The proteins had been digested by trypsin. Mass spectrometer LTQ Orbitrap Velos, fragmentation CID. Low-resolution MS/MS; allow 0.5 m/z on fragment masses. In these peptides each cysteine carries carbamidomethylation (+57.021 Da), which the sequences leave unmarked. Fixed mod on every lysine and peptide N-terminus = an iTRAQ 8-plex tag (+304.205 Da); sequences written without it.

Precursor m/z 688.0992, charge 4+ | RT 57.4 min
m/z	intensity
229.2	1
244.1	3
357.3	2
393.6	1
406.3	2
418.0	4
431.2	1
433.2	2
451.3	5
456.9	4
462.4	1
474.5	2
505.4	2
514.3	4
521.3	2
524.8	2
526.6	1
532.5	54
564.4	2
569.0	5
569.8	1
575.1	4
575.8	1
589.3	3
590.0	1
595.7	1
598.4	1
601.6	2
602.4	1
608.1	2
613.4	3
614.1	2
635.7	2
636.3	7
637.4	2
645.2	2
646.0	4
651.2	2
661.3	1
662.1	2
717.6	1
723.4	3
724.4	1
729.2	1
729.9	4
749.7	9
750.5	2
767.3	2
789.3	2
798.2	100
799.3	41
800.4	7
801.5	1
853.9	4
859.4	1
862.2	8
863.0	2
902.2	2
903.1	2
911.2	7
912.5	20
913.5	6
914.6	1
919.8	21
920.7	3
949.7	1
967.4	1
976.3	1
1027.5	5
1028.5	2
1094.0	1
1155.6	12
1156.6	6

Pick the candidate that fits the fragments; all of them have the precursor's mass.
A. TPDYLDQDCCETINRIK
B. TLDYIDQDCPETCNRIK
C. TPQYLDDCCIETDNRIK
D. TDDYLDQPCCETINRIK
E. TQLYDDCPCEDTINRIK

The answer is D. The b and y ion matches total 10 for A, 13 for B, 10 for C, 24 for D and 9 for E.

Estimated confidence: 99%
Fragment matches: y(1) (451.3), b(2) (521.3), y(6)^2+ (524.8), y(10)^3+ (532.5), b(3) (636.3), b(3) isotope (637.4), y(9)^2+ (749.7), y(10)^2+ (798.2), y(11)^2+ (862.2), b(5) (912.5), b(5) isotope (913.5), y(12)^2+ (919.8), b(6) (1027.5), b(6) isotope (1028.5), b(7) (1155.6), b(7) isotope (1156.6)